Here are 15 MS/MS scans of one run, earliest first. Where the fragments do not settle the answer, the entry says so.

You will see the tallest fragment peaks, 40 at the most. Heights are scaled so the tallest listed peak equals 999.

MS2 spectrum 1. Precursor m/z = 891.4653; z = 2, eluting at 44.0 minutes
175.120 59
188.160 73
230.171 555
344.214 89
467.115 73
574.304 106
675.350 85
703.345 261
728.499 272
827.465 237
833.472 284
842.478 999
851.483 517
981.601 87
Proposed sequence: [+229.1629]-NTEEPSS[+79.9663]PVRK[+229.1629] - favoured, 70% / [+229.1629]-NTEEPS[+79.9663]SPVRK[+229.1629] - outside chance, 20%
Taxon: Mus musculus
Assignments under the best match:
175.120 59 none
188.160 73 none
230.171 555 intact tag
344.214 89 b1
467.115 73 none
574.304 106 b3
675.350 85 a4
703.345 261 b4
728.499 272 y4
827.465 237 none
833.472 284 none
842.478 999 precursor-H3PO4 2+
851.483 517 none
981.601 87 y7-H3PO4

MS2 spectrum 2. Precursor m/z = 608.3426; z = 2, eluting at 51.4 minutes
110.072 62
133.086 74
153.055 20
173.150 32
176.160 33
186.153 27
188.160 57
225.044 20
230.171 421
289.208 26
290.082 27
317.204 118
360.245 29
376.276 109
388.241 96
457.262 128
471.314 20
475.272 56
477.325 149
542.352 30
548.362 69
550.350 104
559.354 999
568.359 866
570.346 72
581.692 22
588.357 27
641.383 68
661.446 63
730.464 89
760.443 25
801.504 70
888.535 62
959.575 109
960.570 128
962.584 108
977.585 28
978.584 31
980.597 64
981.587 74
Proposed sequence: [+229.1629]-SAS[+79.9663]LATK[+229.1629] - secure, 99%
Taxon: Mus musculus
Assignments:
110.072 62 none
133.086 74 none
153.055 20 none
173.150 32 none
176.160 33 none
186.153 27 none
188.160 57 none
225.044 20 none
230.171 421 intact tag
289.208 26 a1
290.082 27 none
317.204 118 b1
360.245 29 a2
376.276 109 y1
388.241 96 b2
457.262 128 b3-H3PO4
471.314 20 none
475.272 56 none
477.325 149 y2
542.352 30 none
548.362 69 y3
550.350 104 none
559.354 999 precursor-H3PO4 2+
568.359 866 none
570.346 72 b4-H3PO4
581.692 22 none
588.357 27 none
641.383 68 b5-H3PO4
661.446 63 y4
730.464 89 y5-H3PO4
760.443 25 none
801.504 70 y6-H3PO4
888.535 62 none
959.575 109 none
960.570 128 none
962.584 108 none
977.585 28 none
978.584 31 none
980.597 64 none
981.587 74 none

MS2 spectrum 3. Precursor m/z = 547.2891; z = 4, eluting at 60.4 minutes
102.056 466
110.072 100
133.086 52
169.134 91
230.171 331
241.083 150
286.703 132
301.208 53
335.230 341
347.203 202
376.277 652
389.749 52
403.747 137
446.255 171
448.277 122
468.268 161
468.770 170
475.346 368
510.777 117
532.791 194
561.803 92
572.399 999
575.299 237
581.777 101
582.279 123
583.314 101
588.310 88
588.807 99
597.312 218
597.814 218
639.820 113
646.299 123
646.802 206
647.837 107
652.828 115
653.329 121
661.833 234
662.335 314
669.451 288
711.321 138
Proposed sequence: [+229.1629]-RHTS[+79.9663]LEEEEPPPVK[+229.1629] - favoured, 75% / [+229.1629]-RHT[+79.9663]SLEEEEPPPVK[+229.1629] - outside chance, 25%
Taxon: Mus musculus
Assignments under the best match:
102.056 466 imm(E)
110.072 100 imm(H)
133.086 52 none
169.134 91 none
230.171 331 intact tag
241.083 150 none
286.703 132 y3 2+
301.208 53 none
335.230 341 y4 2+
347.203 202 b4-H3PO4 2+
376.277 652 y1
389.749 52 none
403.747 137 b5-H3PO4 2+
446.255 171 none
448.277 122 y6 2+
468.268 161 b6-H3PO4 2+
468.770 170 b6-H3PO4 2+ 13C
475.346 368 y2
510.777 117 none
532.791 194 b7-H3PO4 2+
561.803 92 none
572.399 999 y3
575.299 237 none
581.777 101 b7 2+
582.279 123 b7 2+ 13C
583.314 101 none
588.310 88 none
588.807 99 none
597.312 218 b8-H3PO4 2+
597.814 218 b8-H3PO4 2+ 13C
639.820 113 none
646.299 123 b8 2+
646.802 206 none
647.837 107 none
652.828 115 none
653.329 121 none
661.833 234 b9-H3PO4 2+
662.335 314 b9-H3PO4 2+ 13C
669.451 288 y4
711.321 138 none

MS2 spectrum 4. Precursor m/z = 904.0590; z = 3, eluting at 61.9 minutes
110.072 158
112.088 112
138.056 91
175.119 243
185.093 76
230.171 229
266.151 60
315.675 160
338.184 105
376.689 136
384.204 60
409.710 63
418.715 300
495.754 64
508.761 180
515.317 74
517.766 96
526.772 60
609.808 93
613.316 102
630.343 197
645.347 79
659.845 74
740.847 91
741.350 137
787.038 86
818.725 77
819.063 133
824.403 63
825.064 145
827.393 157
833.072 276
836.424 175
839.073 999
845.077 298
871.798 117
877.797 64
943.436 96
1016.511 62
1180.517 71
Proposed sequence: [+229.1629]-ERDHS[+79.9663]PTPSVFNS[+79.9663]DEERYR - favoured, 75% / [+229.1629]-ERDHS[+79.9663]PTPS[+79.9663]VFNSDEERYR - outside chance, 15%
Taxon: Mus musculus
Assignments under the best match:
110.072 158 imm(H)
112.088 112 imm(R-NH3)
138.056 91 none
175.119 243 y1
185.093 76 none
230.171 229 intact tag
266.151 60 none
315.675 160 b3 2+
338.184 105 y2
376.689 136 y5 2+
384.204 60 b4 2+
409.710 63 none
418.715 300 b5-H3PO4 2+
495.754 64 none
508.761 180 none
515.317 74 b2
517.766 96 b7-H3PO4 2+
526.772 60 none
609.808 93 b9-H3PO4 2+
613.316 102 b3-NH3
630.343 197 b3
645.347 79 none
659.845 74 none
740.847 91 y12-H3PO4 2+
741.350 137 y12-H3PO4 2+ 13C
787.038 86 none
818.725 77 none
819.063 133 none
824.403 63 none
825.064 145 none
827.393 157 none
833.072 276 none
836.424 175 b5-H3PO4
839.073 999 none
845.077 298 none
871.798 117 none
877.797 64 none
943.436 96 none
1016.511 62 none
1180.517 71 none

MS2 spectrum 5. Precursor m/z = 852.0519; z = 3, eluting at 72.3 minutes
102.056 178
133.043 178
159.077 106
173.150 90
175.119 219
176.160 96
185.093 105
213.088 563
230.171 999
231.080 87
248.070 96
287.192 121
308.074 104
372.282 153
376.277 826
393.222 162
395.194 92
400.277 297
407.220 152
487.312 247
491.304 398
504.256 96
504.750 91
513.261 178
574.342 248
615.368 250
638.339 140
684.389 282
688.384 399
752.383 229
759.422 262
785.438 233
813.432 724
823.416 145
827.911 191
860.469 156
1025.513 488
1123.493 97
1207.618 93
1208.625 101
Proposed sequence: [+229.1629]-GISQS[+79.9663]EPDLSC[+57.0215]M[+15.9949]TANM[+15.9949]DK[+229.1629] - secure, 99%
Taxon: Mus musculus
Assignments:
102.056 178 imm(E)
133.043 178 imm(C(cam))
159.077 106 none
173.150 90 none
175.119 219 none
176.160 96 none
185.093 105 int PD-CO
213.088 563 int PD
230.171 999 intact tag
231.080 87 none
248.070 96 int SC[+57.0215]
287.192 121 b1
308.074 104 int C[+57.0215]M[+15.9949]
372.282 153 a2
376.277 826 y1
393.222 162 none
395.194 92 none
400.277 297 b2
407.220 152 none
487.312 247 b3
491.304 398 y2
504.256 96 none
504.750 91 none
513.261 178 none
574.342 248 y3-CH4SO
615.368 250 b4
638.339 140 y3
684.389 282 b5-H3PO4
688.384 399 y4-CH4SO
752.383 229 y4
759.422 262 y5-CH4SO
785.438 233 none
813.432 724 b6-H3PO4
823.416 145 y5
827.911 191 none
860.469 156 y6-CH4SO
1025.513 488 b8-H3PO4
1123.493 97 b8
1207.618 93 none
1208.625 101 none

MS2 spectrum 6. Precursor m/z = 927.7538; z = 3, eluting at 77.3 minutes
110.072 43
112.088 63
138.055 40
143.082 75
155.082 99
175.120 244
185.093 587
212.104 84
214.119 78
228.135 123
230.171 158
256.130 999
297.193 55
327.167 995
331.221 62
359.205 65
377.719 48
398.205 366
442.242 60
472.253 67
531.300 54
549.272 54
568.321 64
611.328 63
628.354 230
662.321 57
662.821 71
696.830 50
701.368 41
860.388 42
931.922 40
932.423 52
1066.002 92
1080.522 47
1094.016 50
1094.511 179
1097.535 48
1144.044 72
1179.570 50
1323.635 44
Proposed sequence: [+42.0106]-AAAAAVGPGLGSGPGDS[+79.9663]PEGPEADAPERR - probable, 90%
Taxon: Mus musculus
Assignments:
110.072 43 none
112.088 63 imm(R-NH3)
138.055 40 none
143.082 75 int AA
155.082 99 int GP
175.120 244 y1
185.093 587 b2
212.104 84 int GPG
214.119 78 int AAA
228.135 123 a3
230.171 158 none
256.130 999 b3
297.193 55 none
327.167 995 b4
331.221 62 y2
359.205 65 none
377.719 48 none
398.205 366 b5
442.242 60 none
472.253 67 none
531.300 54 none
549.272 54 y10 2+
568.321 64 none
611.328 63 y5-NH3
628.354 230 y5
662.321 57 y12 2+
662.821 71 y12 2+ 13C
696.830 50 y13-H3PO4 2+
701.368 41 none
860.388 42 none
931.922 40 y19-H3PO4 2+
932.423 52 y19-H3PO4 2+ 13C
1066.002 92 none
1080.522 47 none
1094.016 50 y23-H3PO4 2+
1094.511 179 none
1097.535 48 y10
1144.044 72 none
1179.570 50 none
1323.635 44 y12

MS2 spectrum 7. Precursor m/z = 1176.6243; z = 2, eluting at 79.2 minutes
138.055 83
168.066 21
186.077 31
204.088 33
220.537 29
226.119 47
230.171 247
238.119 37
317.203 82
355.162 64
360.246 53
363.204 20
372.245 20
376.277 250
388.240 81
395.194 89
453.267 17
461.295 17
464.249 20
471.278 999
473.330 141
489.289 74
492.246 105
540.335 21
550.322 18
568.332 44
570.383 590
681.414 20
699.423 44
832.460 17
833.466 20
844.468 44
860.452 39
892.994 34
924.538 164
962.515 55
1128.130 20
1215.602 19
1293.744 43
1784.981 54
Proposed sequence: [+229.1629]-SAT[+79.9663]PPPAEPASLPQEPPK[+229.1629] - probable, 85% / [+229.1629]-SATPPPAEPAS[+79.9663]LPQEPPK[+229.1629] - outside chance, 15%
Taxon: Mus musculus
Assignments under the best match:
138.055 83 none
168.066 21 none
186.077 31 none
204.088 33 none
220.537 29 none
226.119 47 int PQ
230.171 247 intact tag
238.119 37 none
317.203 82 b1
355.162 64 int PQE
360.246 53 a2
363.204 20 int PPPA
372.245 20 none
376.277 250 y1
388.240 81 b2
395.194 89 int PPAE
453.267 17 none
461.295 17 none
464.249 20 none
471.278 999 b3-H3PO4
473.330 141 y2
489.289 74 none
492.246 105 int PPPAE
540.335 21 none
550.322 18 none
568.332 44 b4-H3PO4
570.383 590 y3
681.414 20 y4-H2O
699.423 44 y4
832.460 17 none
833.466 20 b7-H3PO4
844.468 44 none
860.452 39 none
892.994 34 none
924.538 164 y6
962.515 55 b8-H3PO4
1128.130 20 none
1215.602 19 none
1293.744 43 none
1784.981 54 none

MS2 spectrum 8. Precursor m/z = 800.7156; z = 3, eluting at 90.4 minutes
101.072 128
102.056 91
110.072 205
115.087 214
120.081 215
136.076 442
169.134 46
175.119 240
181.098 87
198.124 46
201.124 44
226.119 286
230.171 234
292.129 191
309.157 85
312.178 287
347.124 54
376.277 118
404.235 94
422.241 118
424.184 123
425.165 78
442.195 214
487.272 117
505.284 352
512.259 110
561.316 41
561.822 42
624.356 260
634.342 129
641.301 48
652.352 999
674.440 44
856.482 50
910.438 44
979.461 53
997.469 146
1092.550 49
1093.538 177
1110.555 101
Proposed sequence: [+229.1629]-SSTFPQTDVLSSS[+79.9663]LEAEHR - uncertain, 50% / [+229.1629]-SSTFPQTDVLSS[+79.9663]SLEAEHR - uncertain, 45% / [+229.1629]-SSTFPQTDVLS[+79.9663]SSLEAEHR - outside chance, 5%
Taxon: Mus musculus
Assignments under the best match:
101.072 128 imm(Q)
102.056 91 imm(E)
110.072 205 imm(H)
115.087 214 none
120.081 215 imm(F)
136.076 442 none
169.134 46 none
175.119 240 y1
181.098 87 none
198.124 46 int PQ-CO
201.124 44 int LS
226.119 286 int PQ
230.171 234 intact tag
292.129 191 none
309.157 85 none
312.178 287 y2
347.124 54 none
376.277 118 none
404.235 94 b2
422.241 118 none
424.184 123 none
425.165 78 none
442.195 214 int PQTD
487.272 117 b3-H2O
505.284 352 b3
512.259 110 y4
561.316 41 none
561.822 42 none
624.356 260 a4
634.342 129 b4-H2O
641.301 48 y5
652.352 999 b4
674.440 44 none
856.482 50 none
910.438 44 y8-H3PO4
979.461 53 none
997.469 146 y9-H3PO4
1092.550 49 none
1093.538 177 b8
1110.555 101 y10-H3PO4

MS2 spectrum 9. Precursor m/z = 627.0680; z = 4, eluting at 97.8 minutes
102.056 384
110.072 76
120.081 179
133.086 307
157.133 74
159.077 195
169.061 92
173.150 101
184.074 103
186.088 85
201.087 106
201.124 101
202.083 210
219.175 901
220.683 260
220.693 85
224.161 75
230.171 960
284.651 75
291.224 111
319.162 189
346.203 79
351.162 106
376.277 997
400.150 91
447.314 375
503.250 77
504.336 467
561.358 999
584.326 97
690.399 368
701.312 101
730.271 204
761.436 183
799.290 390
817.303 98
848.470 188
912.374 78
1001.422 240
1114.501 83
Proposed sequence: [+229.1629]-GS[+79.9663]M[+15.9949]ESLALSNATGLSAEGGAK[+229.1629] - secure, 99%
Taxon: Mus musculus
Assignments:
102.056 384 imm(E)
110.072 76 none
120.081 179 none
133.086 307 none
157.133 74 none
159.077 195 int TG
169.061 92 none
173.150 101 none
184.074 103 int SN-H2O
186.088 85 int NA
201.087 106 int AE
201.124 101 int SL
202.083 210 int SN
219.175 901 none
220.683 260 none
220.693 85 none
224.161 75 y2 2+
230.171 960 intact tag
284.651 75 none
291.224 111 none
319.162 189 none
346.203 79 none
351.162 106 none
376.277 997 y1
400.150 91 none
447.314 375 y2
503.250 77 b3-H3PO4
504.336 467 y3
561.358 999 y4
584.326 97 none
690.399 368 y5
701.312 101 none
730.271 204 b4
761.436 183 y6
799.290 390 b5-H2O
817.303 98 b5
848.470 188 y7
912.374 78 b6-H2O
1001.422 240 b7
1114.501 83 b8

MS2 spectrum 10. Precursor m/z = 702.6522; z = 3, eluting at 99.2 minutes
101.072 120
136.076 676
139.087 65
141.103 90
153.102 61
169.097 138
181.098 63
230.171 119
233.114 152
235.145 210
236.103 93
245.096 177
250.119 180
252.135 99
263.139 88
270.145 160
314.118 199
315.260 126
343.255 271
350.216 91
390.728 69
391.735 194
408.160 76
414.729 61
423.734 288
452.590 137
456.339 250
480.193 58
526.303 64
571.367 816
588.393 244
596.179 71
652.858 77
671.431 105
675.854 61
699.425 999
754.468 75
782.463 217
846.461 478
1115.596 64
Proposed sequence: [+229.1629]-ILDQM[+15.9949]PATPSS[+79.9663]PM[+15.9949]YVD - favoured, 65% / [+229.1629]-ILDQM[+15.9949]PATPS[+79.9663]SPM[+15.9949]YVD - outside chance, 15% / [+229.1629]-ILDQM[+15.9949]PATPSSPM[+15.9949]Y[+79.9663]VD - outside chance, 5%
Taxon: Mus musculus
Assignments under the best match:
101.072 120 imm(Q)
136.076 676 imm(Y)
139.087 65 none
141.103 90 int PA-CO
153.102 61 none
169.097 138 int PA
181.098 63 none
230.171 119 intact tag
233.114 152 y2
235.145 210 int YV-CO
236.103 93 none
245.096 177 int M[+15.9949]P
250.119 180 none
252.135 99 int PAT-H2O
263.139 88 int YV
270.145 160 int PAT
314.118 199 none
315.260 126 a1
343.255 271 b1
350.216 91 none
390.728 69 none
391.735 194 none
408.160 76 int PM[+15.9949]Y
414.729 61 none
423.734 288 none
452.590 137 none
456.339 250 b2
480.193 58 none
526.303 64 none
571.367 816 b3
588.393 244 none
596.179 71 int PSS[+79.9663]PM[+15.9949]
652.858 77 none
671.431 105 a4
675.854 61 none
699.425 999 b4
754.468 75 none
782.463 217 b5-CH4SO
846.461 478 b5
1115.596 64 b8

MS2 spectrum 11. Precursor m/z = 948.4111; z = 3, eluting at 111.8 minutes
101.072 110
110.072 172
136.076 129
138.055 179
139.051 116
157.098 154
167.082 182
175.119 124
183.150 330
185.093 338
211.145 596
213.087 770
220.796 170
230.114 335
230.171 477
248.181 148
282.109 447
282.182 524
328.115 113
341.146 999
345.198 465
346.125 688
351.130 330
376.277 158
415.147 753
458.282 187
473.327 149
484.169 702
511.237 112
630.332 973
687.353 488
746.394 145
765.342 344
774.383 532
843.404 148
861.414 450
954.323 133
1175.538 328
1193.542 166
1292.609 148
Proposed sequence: [+229.1629]-DLGDGSSSTGSVGSPDQLPLAC[+57.0215]S[+79.9663]PDD - probable, 90%
Taxon: Mus musculus
Assignments:
101.072 110 imm(Q)
110.072 172 none
136.076 129 none
138.055 179 none
139.051 116 none
157.098 154 int VG
167.082 182 int SP-H2O
175.119 124 none
183.150 330 int LP-CO
185.093 338 int SP
211.145 596 int LP
213.087 770 int PD
220.796 170 none
230.114 335 none
230.171 477 intact tag
248.181 148 none
282.109 447 none
282.182 524 int PLA
328.115 113 y3-H2O
341.146 999 int PDQ
345.198 465 b1
346.125 688 y3
351.130 330 none
376.277 158 none
415.147 753 y4-H3PO4
458.282 187 b2
473.327 149 none
484.169 702 none
511.237 112 none
630.332 973 b4
687.353 488 b5
746.394 145 a6
765.342 344 none
774.383 532 b6
843.404 148 b7-H2O
861.414 450 b7
954.323 133 y8
1175.538 328 b11-H2O
1193.542 166 b11
1292.609 148 b12

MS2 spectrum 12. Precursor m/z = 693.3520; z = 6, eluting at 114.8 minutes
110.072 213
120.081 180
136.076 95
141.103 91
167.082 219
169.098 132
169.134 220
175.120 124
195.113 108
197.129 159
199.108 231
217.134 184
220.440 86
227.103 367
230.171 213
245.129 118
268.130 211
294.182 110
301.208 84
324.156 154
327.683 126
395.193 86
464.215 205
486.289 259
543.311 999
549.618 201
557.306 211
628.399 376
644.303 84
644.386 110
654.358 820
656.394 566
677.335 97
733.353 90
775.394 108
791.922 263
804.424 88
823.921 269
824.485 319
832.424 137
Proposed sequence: [+229.1629]-AGQGIPAPPEASPTAVPEPST[+79.9663]PFPPVLASGM[+15.9949]SHPPPTSR - outside chance, 35% / [+229.1629]-AGQGIPAPPEAS[+79.9663]PTAVPEPSTPFPPVLASGM[+15.9949]SHPPPTSR - outside chance, 35% / [+229.1629]-AGQGIPAPPEASPTAVPEPS[+79.9663]TPFPPVLASGM[+15.9949]SHPPPTSR - outside chance, 15%
Taxon: Mus musculus
Assignments under the best match:
110.072 213 imm(H)
120.081 180 imm(F)
136.076 95 none
141.103 91 int PA-CO
167.082 219 none
169.098 132 int PA
169.134 220 int VP-CO
175.120 124 y1
195.113 108 int PP
197.129 159 int VP
199.108 231 int PT
217.134 184 int PF-CO
220.440 86 none
227.103 367 int PE
230.171 213 intact tag
245.129 118 int PF
268.130 211 none
294.182 110 int PPV
301.208 84 b1
324.156 154 int PPE
327.683 126 y6 2+
395.193 86 int APPE
464.215 205 none
486.289 259 b3
543.311 999 b4
549.618 201 y16 3+
557.306 211 y5
628.399 376 a5
644.303 84 none
644.386 110 none
654.358 820 y6
656.394 566 b5
677.335 97 y13 2+
733.353 90 none
775.394 108 y15 2+
791.922 263 y16-CH4SO 2+
804.424 88 none
823.921 269 y16 2+
824.485 319 b7
832.424 137 none

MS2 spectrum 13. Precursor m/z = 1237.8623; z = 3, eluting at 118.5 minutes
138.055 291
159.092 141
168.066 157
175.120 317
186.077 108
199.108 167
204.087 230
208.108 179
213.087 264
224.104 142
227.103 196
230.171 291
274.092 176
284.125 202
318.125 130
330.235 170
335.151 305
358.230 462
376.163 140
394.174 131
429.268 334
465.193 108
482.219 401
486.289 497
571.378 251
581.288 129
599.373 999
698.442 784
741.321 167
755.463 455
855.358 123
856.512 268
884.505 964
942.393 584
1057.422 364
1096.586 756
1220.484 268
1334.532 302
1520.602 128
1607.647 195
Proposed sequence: [+229.1629]-QAGLVGEPDPEGSS[+79.9663]PGTSESWNYDSNC[+57.0215]VFC[+57.0215]R - uncertain, 55% / [+229.1629]-QAGLVGEPDPEGS[+79.9663]SPGTSESWNYDSNC[+57.0215]VFC[+57.0215]R - outside chance, 20% / [+229.1629]-QAGLVGEPDPEGSSPGTS[+79.9663]ESWNYDSNC[+57.0215]VFC[+57.0215]R - outside chance, 15% / [+229.1629]-QAGLVGEPDPEGSSPGT[+79.9663]SESWNYDSNC[+57.0215]VFC[+57.0215]R - outside chance, 10%
Taxon: Mus musculus
Assignments under the best match:
138.055 291 none
159.092 141 imm(W)
168.066 157 none
175.120 317 y1
186.077 108 none
199.108 167 int EP-CO
204.087 230 none
208.108 179 none
213.087 264 int PD
224.104 142 none
227.103 196 int EP
230.171 291 intact tag
274.092 176 none
284.125 202 int GEP
318.125 130 y2-NH3
330.235 170 a1
335.151 305 y2
358.230 462 b1
376.163 140 none
394.174 131 none
429.268 334 b2
465.193 108 y3-NH3
482.219 401 y3
486.289 497 b3
571.378 251 a4
581.288 129 y4
599.373 999 b4
698.442 784 b5
741.321 167 y5
755.463 455 b6
855.358 123 y6
856.512 268 a7
884.505 964 b7
942.393 584 y7
1057.422 364 y8
1096.586 756 b9
1220.484 268 y9
1334.532 302 y10
1520.602 128 y11
1607.647 195 y12

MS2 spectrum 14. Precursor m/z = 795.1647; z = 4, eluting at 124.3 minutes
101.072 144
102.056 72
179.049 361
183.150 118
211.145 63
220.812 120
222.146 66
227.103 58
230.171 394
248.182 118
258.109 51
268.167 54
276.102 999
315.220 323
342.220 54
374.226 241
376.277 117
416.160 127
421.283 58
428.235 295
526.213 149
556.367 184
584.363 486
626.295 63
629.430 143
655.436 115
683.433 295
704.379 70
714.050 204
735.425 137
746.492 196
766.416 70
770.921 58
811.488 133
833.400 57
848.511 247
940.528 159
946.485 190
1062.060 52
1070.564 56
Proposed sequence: [+229.1629]-GSPIVQEPEEASEPK[+229.1629]EESS[+79.9663]PRK[+229.1629] - favoured, 75% / [+229.1629]-GSPIVQEPEEAS[+79.9663]EPK[+229.1629]EESSPRK[+229.1629] - outside chance, 5% / [+229.1629]-GSPIVQEPEEASEPK[+229.1629]EES[+79.9663]SPRK[+229.1629] - outside chance, 5%
Taxon: Mus musculus
Assignments under the best match:
101.072 144 imm(Q)
102.056 72 imm(E)
179.049 361 none
183.150 118 none
211.145 63 none
220.812 120 none
222.146 66 none
227.103 58 none
230.171 394 intact tag
248.182 118 none
258.109 51 none
268.167 54 none
276.102 999 none
315.220 323 y3 2+
342.220 54 none
374.226 241 b2
376.277 117 y1
416.160 127 none
421.283 58 none
428.235 295 none
526.213 149 none
556.367 184 a4
584.363 486 b4
626.295 63 none
629.430 143 y3
655.436 115 a5
683.433 295 b5
704.379 70 none
714.050 204 none
735.425 137 none
746.492 196 none
766.416 70 none
770.921 58 none
811.488 133 b6
833.400 57 none
848.511 247 none
940.528 159 b7
946.485 190 none
1062.060 52 none
1070.564 56 y15-H3PO4 2+

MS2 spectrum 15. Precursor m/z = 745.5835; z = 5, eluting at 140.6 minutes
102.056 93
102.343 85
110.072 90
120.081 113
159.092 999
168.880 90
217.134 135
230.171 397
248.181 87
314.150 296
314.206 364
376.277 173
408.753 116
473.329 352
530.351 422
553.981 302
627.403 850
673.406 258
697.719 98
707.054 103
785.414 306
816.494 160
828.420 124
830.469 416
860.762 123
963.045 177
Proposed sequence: [+229.1629]-NK[+229.1629]DGK[+229.1629]DQGEPVS[+79.9663]PSEDEPFSWPGPK[+229.1629] - favoured, 75% / [+229.1629]-NK[+229.1629]DGK[+229.1629]DQGEPVSPSEDEPFS[+79.9663]WPGPK[+229.1629] - outside chance, 10%
Taxon: Mus musculus
Assignments under the best match:
102.056 93 imm(E)
102.343 85 none
110.072 90 none
120.081 113 imm(F)
159.092 999 imm(W)
168.880 90 none
217.134 135 none
230.171 397 intact tag
248.181 87 none
314.150 296 none
314.206 364 y4 2+
376.277 173 y1
408.753 116 b3 2+
473.329 352 y2
530.351 422 y3
553.981 302 b9 3+
627.403 850 y4
673.406 258 b6 2+
697.719 98 none
707.054 103 none
785.414 306 none
816.494 160 b3
828.420 124 none
830.469 416 b9 2+
860.762 123 b17 3+
963.045 177 b12-H3PO4 2+

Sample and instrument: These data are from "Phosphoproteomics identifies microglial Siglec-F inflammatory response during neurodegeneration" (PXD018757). The sample comes from Mus musculus. Sample details: method: TMT labelled, phosphopeptide enrichment, LC-MS/MS. Proteins were proteolysed with trypsin. Fragment ions were generated by HCD.